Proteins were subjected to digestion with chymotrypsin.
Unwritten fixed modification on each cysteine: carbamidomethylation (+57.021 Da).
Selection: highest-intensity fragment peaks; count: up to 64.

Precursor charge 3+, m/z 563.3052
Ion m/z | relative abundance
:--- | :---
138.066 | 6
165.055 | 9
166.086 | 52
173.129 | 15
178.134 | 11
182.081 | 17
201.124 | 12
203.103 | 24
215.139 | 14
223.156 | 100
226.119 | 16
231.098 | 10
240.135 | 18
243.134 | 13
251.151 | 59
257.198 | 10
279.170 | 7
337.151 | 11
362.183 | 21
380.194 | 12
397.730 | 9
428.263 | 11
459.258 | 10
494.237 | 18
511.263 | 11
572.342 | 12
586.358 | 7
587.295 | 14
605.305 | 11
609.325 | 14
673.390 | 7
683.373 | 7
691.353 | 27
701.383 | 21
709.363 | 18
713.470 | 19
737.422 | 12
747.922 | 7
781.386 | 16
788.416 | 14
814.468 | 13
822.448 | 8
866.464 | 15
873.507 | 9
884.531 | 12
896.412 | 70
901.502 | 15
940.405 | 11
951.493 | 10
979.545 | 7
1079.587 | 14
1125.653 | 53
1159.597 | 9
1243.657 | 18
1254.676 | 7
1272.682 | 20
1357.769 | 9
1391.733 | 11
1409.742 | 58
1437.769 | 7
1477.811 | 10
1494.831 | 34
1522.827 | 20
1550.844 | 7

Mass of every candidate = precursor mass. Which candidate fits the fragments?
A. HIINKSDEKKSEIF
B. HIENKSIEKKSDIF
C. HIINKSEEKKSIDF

Final answer: B, HIENKSIEKKSDIF.

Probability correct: 99%
Peak identities: {"y1": 166.086, "internal SI-CO": 173.129, "internal SI": 201.124, "internal IE-CO": 215.139, "a2": 223.156, "internal IE": 243.134, "b2": 251.151, "internal KK": 257.198, "y2": 279.170, "b3-H2O": 362.183, "b3": 380.194, "internal KKSD": 459.258, "b4": 494.237, "b5-NH3": 605.305, "y5": 609.325, "b6-H2O": 691.353, "b6": 709.363, "y6": 737.422, "b7": 822.448, "y7": 866.464, "b8": 951.493, "y8": 979.545, "b9": 1079.587, "b12-H2O": 1391.733, "b12": 1409.742, "y12": 1437.769, "a13": 1494.831, "b13": 1522.827, "y13": 1550.844}